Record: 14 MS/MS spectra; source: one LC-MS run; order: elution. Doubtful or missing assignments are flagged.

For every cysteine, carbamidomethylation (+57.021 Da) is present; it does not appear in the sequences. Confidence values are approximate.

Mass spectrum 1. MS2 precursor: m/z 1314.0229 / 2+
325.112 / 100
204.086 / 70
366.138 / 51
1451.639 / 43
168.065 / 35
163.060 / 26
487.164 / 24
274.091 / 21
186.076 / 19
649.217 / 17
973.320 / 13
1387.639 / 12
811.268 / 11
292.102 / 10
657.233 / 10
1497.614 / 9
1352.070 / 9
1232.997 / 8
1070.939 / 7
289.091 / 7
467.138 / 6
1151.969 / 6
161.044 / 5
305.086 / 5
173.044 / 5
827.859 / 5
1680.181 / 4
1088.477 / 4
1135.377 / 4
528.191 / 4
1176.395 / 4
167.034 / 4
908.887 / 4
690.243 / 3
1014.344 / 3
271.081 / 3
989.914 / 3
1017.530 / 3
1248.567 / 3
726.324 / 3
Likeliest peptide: no reliable match
Neutral mass: 2626.031 Da

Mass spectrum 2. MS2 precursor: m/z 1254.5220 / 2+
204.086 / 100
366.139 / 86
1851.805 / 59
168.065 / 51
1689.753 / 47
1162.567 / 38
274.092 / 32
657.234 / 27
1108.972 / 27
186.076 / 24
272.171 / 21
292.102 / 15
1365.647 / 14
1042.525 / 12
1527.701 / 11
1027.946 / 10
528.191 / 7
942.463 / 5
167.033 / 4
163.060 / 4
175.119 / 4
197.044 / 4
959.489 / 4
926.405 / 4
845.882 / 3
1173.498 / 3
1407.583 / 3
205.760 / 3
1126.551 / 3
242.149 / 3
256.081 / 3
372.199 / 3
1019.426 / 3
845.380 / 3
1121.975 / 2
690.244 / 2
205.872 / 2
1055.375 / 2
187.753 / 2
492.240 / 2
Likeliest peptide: LQLSNDNR carrying about 1549 Da of N-glycan of unsettled composition
ID confidence: 90%
Neutral mass: 2507.029 Da
Peaks accounted for:
  175.119 y1
  242.149 b2
  168.065 HexNAc-2H2O
  186.076 HexNAc-H2O
  204.086 HexNAc
  274.092 NeuAc-H2O
  292.102 NeuAc
  366.139 HexHexNAc
  528.191 Hex2HexNAc
  657.234 HexHexNAcNeuAc
  845.380 Y4++
  926.405 Y5++
  959.489 Y0
  1162.567 Y1
  1365.647 Y2
  1527.701 Y3
  1689.753 Y4
  1851.805 Y5
  845.882 Y4++ 13C

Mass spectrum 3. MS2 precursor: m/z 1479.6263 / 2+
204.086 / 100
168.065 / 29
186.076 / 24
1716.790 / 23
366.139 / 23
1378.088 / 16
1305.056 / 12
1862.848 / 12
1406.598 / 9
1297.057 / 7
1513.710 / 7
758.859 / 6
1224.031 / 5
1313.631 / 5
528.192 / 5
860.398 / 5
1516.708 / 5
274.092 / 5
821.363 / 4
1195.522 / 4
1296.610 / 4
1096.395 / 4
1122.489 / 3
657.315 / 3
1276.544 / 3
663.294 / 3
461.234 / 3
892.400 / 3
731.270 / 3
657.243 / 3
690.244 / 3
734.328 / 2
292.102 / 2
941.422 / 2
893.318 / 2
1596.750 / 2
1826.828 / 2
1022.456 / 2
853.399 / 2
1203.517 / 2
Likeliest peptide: AEPPLNASASDQGEK with an N-glycan of about 1445 Da, composition not settled
ID confidence: 90%
Neutral mass: 2957.238 Da
Peaks accounted for:
  461.234 y4
  663.294 y6
  734.328 y7
  821.363 y8
  892.400 y9
  1313.631 y13
  657.315 y13++
  1296.610 y13-NH3
  168.065 HexNAc-2H2O
  186.076 HexNAc-H2O
  204.086 HexNAc
  366.139 HexHexNAc
  528.192 Hex2HexNAc
  1122.489 Y4++
  1203.517 Y5++
  1513.710 Y0
  1716.790 Y1
  1862.848 Y1+Fuc

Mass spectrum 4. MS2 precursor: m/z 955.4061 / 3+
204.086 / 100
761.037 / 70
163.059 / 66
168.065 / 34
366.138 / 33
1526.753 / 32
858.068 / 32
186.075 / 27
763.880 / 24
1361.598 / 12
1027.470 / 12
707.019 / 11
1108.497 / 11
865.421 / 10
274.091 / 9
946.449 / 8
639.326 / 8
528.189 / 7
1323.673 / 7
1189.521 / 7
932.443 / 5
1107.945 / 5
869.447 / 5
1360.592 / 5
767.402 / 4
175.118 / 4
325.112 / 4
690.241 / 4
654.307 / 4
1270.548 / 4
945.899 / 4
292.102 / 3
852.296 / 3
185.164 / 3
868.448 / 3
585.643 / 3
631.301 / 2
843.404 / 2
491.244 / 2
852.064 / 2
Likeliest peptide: IVNETLYENTK, glycosylated (about 1541 Da of glycan, composition uncertain)
ID confidence: 90%
Neutral mass: 2863.196 Da
Peaks accounted for:
  491.244 y4
  654.307 y5
  767.402 y6
  868.448 y7
  185.164 a2
  168.065 HexNAc-2H2O
  186.075 HexNAc-H2O
  204.086 HexNAc
  366.138 HexHexNAc
  528.189 Hex2HexNAc
  631.301 Y3+++
  763.880 Y1++
  865.421 Y2++
  946.449 Y3++
  1027.470 Y4++
  1108.497 Y5++
  1323.673 Y0
  1526.753 Y1

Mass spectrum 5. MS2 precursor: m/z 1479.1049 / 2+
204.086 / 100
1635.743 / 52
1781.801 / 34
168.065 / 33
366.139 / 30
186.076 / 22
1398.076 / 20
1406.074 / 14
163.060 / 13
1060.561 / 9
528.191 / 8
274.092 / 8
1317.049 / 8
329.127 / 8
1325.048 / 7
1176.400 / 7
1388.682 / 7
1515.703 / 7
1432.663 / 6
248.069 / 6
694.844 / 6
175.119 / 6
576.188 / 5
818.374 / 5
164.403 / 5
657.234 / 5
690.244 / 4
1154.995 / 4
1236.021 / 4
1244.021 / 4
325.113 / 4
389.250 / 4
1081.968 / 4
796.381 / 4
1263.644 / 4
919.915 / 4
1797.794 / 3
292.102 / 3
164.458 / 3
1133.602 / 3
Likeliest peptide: SCPACPGSNITIR with an N-glycan of about 1525 Da, composition not settled
ID confidence: 90%
Neutral mass: 2956.195 Da
Peaks accounted for:
  175.119 y1
  389.250 y3
  248.069 b2
  576.188 b5
  168.065 HexNAc-2H2O
  186.076 HexNAc-H2O
  204.086 HexNAc
  366.139 HexHexNAc
  528.191 Hex2HexNAc
  818.374 Y1++
  919.915 Y2++
  1081.968 Y4++
  1432.663 Y0
  1635.743 Y1
  1781.801 Y1+Fuc
  329.127 int. CPA

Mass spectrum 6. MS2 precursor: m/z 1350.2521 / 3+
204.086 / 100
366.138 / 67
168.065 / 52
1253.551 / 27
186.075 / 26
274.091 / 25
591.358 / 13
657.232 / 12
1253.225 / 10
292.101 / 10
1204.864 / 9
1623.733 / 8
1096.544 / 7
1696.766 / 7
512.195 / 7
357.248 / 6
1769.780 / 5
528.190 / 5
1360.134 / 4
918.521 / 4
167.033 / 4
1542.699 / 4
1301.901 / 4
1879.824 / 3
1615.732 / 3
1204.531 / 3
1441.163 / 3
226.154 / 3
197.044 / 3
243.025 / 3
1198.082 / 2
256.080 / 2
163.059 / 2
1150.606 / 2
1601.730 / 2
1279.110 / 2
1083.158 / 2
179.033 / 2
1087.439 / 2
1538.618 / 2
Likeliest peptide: unknown
Neutral mass: 4047.734 Da

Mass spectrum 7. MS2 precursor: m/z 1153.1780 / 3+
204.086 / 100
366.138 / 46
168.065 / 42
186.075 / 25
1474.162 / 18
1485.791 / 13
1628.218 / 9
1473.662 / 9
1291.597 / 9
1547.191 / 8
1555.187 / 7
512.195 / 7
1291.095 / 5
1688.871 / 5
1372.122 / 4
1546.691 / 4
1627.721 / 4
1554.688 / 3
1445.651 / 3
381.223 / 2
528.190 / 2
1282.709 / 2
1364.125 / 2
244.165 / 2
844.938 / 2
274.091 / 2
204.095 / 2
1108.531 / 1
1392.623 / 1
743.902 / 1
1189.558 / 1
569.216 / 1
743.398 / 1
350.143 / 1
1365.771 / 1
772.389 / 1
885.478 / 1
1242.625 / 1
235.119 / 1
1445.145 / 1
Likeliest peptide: AEFN[+2174.7983]ITLIHPK
ID confidence: 90%
Modifications: an N-glycan of composition HexNAc6Hex5Fuc1 on N4; Cleavages seen: 2 of 10; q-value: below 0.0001; Neutral mass: 3456.512 Da; Order not shown by the fragments: A1-I8, P10-K11
Peaks accounted for:
  244.165 y2
  381.223 y3
  772.389 b7-NH3
  885.478 b8-NH3
  168.065 HexNAc-2H2O
  186.075 HexNAc-H2O
  204.086 HexNAc
  366.138 HexHexNAc
  512.195 HexHexNAcFuc
  528.190 Hex2HexNAc
  743.398 Y1++
  844.938 Y2++
  1282.709 Y0
  1485.791 Y1
  1688.871 Y2
  235.119 int. HP
  743.902 Y1++ 13C

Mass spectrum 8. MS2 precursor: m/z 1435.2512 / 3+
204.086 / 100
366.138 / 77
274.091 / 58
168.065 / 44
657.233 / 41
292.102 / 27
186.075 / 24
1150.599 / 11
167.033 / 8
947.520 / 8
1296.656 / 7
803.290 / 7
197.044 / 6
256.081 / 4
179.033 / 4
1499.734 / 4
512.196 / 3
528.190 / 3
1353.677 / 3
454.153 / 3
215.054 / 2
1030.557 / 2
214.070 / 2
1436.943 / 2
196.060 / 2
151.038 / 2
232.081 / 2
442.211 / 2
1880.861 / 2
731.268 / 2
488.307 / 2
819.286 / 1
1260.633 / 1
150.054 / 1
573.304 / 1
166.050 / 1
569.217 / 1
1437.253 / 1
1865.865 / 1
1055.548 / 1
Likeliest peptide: NMTLLVEK carrying about 3356 Da of N-glycan of unsettled composition
ID confidence: 90%
Neutral mass: 4302.732 Da
Peaks accounted for:
  488.307 y4
  573.304 b5
  442.211 b4-H2O
  168.065 HexNAc-2H2O
  186.075 HexNAc-H2O
  204.086 HexNAc
  274.091 NeuAc-H2O
  292.102 NeuAc
  366.138 HexHexNAc
  512.196 HexHexNAcFuc
  528.190 Hex2HexNAc
  657.233 HexHexNAcNeuAc
  947.520 Y0
  1150.599 Y1
  1296.656 Y1+Fuc
  1353.677 Y2
  1499.734 Y2+Fuc

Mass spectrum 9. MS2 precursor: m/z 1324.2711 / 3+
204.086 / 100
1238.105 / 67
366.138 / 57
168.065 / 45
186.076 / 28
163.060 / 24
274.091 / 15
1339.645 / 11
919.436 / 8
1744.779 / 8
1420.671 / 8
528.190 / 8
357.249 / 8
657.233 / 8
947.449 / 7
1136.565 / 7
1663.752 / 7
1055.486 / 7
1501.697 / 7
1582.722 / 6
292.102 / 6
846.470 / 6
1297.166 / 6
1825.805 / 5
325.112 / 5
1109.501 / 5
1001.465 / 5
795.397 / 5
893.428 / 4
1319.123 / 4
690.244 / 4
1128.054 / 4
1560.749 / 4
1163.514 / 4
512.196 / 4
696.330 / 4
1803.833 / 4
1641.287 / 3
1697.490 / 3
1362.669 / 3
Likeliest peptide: unknown
Neutral mass: 3969.791 Da

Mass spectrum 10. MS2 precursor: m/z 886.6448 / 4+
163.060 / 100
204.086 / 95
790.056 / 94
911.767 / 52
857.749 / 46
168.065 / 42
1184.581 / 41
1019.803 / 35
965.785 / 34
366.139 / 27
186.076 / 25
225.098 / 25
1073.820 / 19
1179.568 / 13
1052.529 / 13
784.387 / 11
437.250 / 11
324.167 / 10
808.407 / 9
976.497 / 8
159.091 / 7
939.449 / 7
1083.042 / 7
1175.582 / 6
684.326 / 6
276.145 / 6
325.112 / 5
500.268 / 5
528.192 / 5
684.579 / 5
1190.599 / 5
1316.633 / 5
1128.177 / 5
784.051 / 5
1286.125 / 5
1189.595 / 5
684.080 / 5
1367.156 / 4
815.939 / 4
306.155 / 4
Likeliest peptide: HSVLWNAMIHPLCN[+1378.4757]MTLK
ID confidence: 90%
Modifications: an N-glycan of composition HexNAc2Hex6 on N14; Cleavages seen: 7 of 17; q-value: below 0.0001; Neutral mass: 3542.550 Da; Order not shown by the fragments: H1-S2, W5-A7, P11-K18
Peaks accounted for:
  976.497 y8
  225.098 b2
  324.167 b3
  437.250 b4
  808.407 b7
  939.449 b8
  1052.529 b9
  1189.595 b10
  306.155 b3-H2O
  168.065 HexNAc-2H2O
  186.076 HexNAc-H2O
  204.086 HexNAc
  366.139 HexHexNAc
  528.192 Hex2HexNAc
  684.080 Y3++++
  790.056 Y1+++
  857.749 Y2+++
  911.767 Y3+++
  965.785 Y4+++
  1019.803 Y5+++
  1083.042 Y0++
  1184.581 Y1++
  1286.125 Y2++
  1367.156 Y3++
  159.091 imm W
  684.326 Y3++++ 13C
  684.579 Y3++++ 13C2
  1190.599 b10 13C

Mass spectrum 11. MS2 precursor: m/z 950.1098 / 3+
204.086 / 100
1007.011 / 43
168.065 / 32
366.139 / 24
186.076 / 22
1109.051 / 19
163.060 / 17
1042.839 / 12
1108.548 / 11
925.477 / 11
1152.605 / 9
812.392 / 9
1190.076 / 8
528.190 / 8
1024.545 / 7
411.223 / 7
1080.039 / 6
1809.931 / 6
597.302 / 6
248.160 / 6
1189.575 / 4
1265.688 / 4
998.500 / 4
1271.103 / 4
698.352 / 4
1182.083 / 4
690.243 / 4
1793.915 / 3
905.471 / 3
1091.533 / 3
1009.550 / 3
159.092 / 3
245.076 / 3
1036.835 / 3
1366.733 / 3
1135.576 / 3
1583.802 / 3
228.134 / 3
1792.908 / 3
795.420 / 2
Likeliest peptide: LN[+1038.3751]DTTLQVLNTWYTK
ID confidence: 90%
Modifications: an N-glycan of composition HexNAc2Hex3Fuc1 on N2; Cleavages seen: 11 of 14; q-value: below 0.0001; Neutral mass: 2847.308 Da; Order not shown by the fragments: L1-N2, D3-T4, T14-K15
Peaks accounted for:
  248.160 y2
  411.223 y3
  597.302 y4
  698.352 y5
  812.392 y6
  925.477 y7
  1024.545 y8
  1152.605 y9
  1265.688 y10
  1366.733 y11
  228.134 b2
  1135.576 y9-NH3
  168.065 HexNAc-2H2O
  186.076 HexNAc-H2O
  204.086 HexNAc
  366.139 HexHexNAc
  528.190 Hex2HexNAc
  905.471 Y0++
  1007.011 Y1++
  1080.039 Y1+Fuc++
  1108.548 Y2++
  1189.575 Y3++
  1809.931 Y0
  159.092 imm W
  1109.051 Y2++ 13C
  1190.076 Y3++ 13C

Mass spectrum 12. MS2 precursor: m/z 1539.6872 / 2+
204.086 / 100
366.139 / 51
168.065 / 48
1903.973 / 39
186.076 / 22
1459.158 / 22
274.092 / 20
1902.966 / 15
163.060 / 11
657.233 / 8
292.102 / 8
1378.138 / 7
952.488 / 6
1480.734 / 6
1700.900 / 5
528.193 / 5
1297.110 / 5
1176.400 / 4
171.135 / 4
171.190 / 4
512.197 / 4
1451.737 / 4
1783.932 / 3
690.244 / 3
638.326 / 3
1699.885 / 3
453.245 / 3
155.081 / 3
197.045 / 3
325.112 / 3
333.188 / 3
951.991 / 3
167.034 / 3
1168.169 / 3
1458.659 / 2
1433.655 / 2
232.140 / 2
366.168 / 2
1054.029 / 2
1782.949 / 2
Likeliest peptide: GPLANPIWNVTGFTGR carrying about 1378 Da of N-glycan of unsettled composition
ID confidence: 90%
Neutral mass: 3077.360 Da
Peaks accounted for:
  232.140 y2
  333.188 y3
  638.326 y6
  155.081 b2
  453.245 b5
  1451.737 b14-NH3
  168.065 HexNAc-2H2O
  186.076 HexNAc-H2O
  204.086 HexNAc
  366.139 HexHexNAc
  528.193 Hex2HexNAc
  951.991 Y1++
  1699.885 Y0
  1902.966 Y1
  1700.900 Y0 13C

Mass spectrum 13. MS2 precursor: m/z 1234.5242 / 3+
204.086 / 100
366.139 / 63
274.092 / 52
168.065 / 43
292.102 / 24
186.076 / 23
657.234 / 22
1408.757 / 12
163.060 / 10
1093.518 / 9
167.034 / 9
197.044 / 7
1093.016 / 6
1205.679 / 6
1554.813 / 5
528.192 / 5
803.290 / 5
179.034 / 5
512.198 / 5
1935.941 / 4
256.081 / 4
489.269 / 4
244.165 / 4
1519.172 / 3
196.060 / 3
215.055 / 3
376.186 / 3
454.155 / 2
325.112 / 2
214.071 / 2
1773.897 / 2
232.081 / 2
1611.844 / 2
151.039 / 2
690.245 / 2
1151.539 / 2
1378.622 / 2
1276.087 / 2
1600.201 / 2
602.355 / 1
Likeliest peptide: LDFIILNETK, glycosylated (about 2496 Da of glycan, composition uncertain)
ID confidence: 90%
Neutral mass: 3700.551 Da
Peaks accounted for:
  376.186 b3
  489.269 b4
  602.355 b5
  168.065 HexNAc-2H2O
  186.076 HexNAc-H2O
  204.086 HexNAc
  274.092 NeuAc-H2O
  292.102 NeuAc
  366.139 HexHexNAc
  528.192 Hex2HexNAc
  657.234 HexHexNAcNeuAc
  1205.679 Y0
  1408.757 Y1
  1611.844 Y2
  1773.897 Y3
  1935.941 Y4

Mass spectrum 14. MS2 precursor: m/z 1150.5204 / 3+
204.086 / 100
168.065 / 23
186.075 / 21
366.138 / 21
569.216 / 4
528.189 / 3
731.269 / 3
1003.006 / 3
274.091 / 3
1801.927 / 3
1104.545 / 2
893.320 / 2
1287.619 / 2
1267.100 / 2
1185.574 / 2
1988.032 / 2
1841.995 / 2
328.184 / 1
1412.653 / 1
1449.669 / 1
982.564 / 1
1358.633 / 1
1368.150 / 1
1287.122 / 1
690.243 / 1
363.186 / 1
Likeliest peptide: unidentified
Neutral mass: 3448.539 Da

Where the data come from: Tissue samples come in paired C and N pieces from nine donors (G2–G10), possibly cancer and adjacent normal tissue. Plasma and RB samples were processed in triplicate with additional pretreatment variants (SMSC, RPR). Proteins digested either in solution (ISD) or by protein aggregation capture (PAC); optional plasma pretreatments coded SMSC and RPR; LC-MS/MS proteomics. Protein digestion was performed with trypsin. Peptides were fragmented with HCD.